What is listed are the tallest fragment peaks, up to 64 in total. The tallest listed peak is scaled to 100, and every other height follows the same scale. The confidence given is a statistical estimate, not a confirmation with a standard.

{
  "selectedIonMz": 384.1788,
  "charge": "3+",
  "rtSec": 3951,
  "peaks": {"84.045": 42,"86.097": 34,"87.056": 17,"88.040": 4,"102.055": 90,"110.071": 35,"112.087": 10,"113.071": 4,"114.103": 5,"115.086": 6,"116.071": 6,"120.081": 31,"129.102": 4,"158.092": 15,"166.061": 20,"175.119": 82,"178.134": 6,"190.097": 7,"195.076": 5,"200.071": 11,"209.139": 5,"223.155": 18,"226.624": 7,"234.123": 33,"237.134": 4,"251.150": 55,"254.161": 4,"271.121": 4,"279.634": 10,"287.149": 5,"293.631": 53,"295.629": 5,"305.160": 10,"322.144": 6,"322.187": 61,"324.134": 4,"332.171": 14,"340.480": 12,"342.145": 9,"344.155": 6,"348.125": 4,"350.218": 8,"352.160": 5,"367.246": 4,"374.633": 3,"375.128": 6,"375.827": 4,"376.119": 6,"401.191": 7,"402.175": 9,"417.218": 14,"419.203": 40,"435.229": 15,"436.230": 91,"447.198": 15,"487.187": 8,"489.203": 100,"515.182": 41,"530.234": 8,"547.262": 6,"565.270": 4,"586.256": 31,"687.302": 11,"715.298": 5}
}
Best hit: LHVDPENFR with an aluminium ion in place of three protons (+23.958 Da) (unlocalised)
Estimated probability: 0.90
Neutral mass: 1149.515 Da
Annotated peaks: 489.20 = b4, 436.23 = y3, 102.06 = imm(E), 175.12 = y1, 322.19 = y2, 251.15 = b2, 293.63 = b5²⁺, 84.05 = imm(E-H2O), 419.20 = y3-NH3, 110.07 = imm(H), 86.10 = imm(L/I), 120.08 = imm(F), 586.26 = b5, 223.16 = a2, 87.06 = imm(N), 158.09 = y1-NH3, 687.30 = a6, 305.16 = y2-NH3, 112.09 = imm(R-NH3), 350.22 = b3, 547.26 = y4-H2O, 376.12 = internal-HVD(al), 715.30 = b6, 209.14 = internal-HV-CO, 565.27 = y4, 237.13 = internal-HV

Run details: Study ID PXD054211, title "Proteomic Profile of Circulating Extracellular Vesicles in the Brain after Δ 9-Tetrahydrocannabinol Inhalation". The sample was obtained from Rattus norvegicus. The study asks whether inhaled delta-9-tetrahydrocannabinol (THC) changes the protein cargo of extracellular vesicles circulating in rat cerebrospinal fluid. Male and female rats received acute (single 1 h session) or chronic (14 days) aerosolized THC or vehicle; CSF from 3 rats of the same sex and treatment was pooled per sample and EVs were analysed by label-free proteomics. The peptides come from proteins digested with trypsin. Tandem mass spectra were obtained on Q Exactive HF-X.